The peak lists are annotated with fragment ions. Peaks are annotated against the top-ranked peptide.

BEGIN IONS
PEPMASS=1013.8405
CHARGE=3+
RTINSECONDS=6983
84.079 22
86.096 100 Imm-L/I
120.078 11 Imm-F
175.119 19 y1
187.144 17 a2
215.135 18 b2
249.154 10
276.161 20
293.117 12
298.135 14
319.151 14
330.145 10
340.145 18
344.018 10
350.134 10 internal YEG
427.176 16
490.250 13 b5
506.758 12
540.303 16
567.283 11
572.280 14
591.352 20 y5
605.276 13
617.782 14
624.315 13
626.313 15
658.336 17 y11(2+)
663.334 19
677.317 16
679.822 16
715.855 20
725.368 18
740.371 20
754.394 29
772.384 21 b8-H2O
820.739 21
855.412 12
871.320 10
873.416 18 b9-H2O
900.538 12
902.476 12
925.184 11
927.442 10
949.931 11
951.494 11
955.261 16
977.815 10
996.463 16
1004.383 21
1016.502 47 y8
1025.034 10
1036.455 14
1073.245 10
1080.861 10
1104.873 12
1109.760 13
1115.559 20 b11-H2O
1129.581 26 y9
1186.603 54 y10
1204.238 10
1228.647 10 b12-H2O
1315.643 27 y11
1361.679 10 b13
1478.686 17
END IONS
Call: TLSSTAQTTIEIDSLYEGIDFYTTITR [fairly confident]
Matched intensity: 41% | Bonds covered: 9 of 26 | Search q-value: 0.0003 | Precursor neutral mass: 3038.500 Da

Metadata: Sample organism: Morus alba. The sample: material: suspension culture cells; extract: total protein, phenol extraction, tryptic digest. Peptides were generated by digestion with trypsin. The instrument was 6550 iFunnel Q-TOF LC/MS, and the fragmentation method was CID.